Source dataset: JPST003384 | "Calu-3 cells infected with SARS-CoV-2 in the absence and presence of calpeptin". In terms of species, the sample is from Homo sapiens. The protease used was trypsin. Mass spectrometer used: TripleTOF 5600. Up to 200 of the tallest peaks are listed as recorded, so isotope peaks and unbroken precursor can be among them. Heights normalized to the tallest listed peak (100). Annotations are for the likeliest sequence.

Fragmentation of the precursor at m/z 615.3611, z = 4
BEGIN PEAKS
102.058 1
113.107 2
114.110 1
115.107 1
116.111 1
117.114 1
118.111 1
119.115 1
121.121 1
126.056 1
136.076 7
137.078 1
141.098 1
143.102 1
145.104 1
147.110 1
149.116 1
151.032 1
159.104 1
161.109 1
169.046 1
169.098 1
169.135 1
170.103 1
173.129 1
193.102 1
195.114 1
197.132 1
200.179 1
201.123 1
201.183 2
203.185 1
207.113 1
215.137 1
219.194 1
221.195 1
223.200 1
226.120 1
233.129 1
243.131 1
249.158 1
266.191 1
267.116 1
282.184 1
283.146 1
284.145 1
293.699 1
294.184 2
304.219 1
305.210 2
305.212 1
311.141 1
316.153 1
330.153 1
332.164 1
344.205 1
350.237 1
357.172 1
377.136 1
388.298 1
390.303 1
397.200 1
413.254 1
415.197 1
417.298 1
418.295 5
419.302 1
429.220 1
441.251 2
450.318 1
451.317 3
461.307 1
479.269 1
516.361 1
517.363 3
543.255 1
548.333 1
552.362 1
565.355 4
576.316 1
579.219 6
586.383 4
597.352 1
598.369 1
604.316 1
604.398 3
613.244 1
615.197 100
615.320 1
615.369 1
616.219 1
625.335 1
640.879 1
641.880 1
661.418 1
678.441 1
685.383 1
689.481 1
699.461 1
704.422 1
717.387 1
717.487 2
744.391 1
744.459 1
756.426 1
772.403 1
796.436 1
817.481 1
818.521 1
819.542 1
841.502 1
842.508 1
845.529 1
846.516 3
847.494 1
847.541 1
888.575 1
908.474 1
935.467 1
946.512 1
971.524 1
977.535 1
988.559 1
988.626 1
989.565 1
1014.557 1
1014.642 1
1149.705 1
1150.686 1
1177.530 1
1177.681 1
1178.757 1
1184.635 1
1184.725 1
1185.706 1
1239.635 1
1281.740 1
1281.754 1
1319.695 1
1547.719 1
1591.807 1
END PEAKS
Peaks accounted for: y1 +K[+304.2054] = 451.317 | y2 +N = 565.355 | y3 +L = 678.441 | y4 +Y = 841.502 | y5 +F = 988.559 | y8 +PPV = 1281.754 | y14++ = 971.524 | b1 +[+304.2054]-I = 418.295 | b2 +V = 517.363 | b3 +S = 604.398 | b4 +L = 717.487 | b5 +E = 846.516 | b8 +PAY = 1177.681 | y2-NH3 = 548.333 | y3-NH3 = 661.418 | b3-H2O = 586.383 | b4-H2O = 699.461 | a1 = 390.303 | a4 = 689.481 | a5 = 818.521 | PA internal = 169.098 | SL-CO internal = 173.129 | PP internal = 195.114 | SL internal = 201.123 | LE-CO internal = 215.137 | LE internal = 243.131 | PPVF internal = 441.251 | PAYPPV internal = 625.335 | Y immonium = 136.076 | whole tag = 305.212 | tag reporter = 113.107 | tag reporter = 114.110 | tag reporter = 115.107 | tag reporter = 116.111 | tag reporter = 117.114 | tag reporter = 118.111 | tag reporter = 119.115 | tag reporter = 121.121 | Y immonium 13C = 137.078 | b1 13C = 419.302 | y4 13C = 842.508 | y5 13C = 989.565
Best hit: [+304.2054]-IVSLEPAYPPVFYLNK[+304.2054], near certain, 99%
Formula: C105[13C]14H184N24[15N]2O29
Share of listed intensity explained: 28%
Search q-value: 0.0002
Protein's organism: Homo sapiens
Precursor neutral mass: 2457.415 Da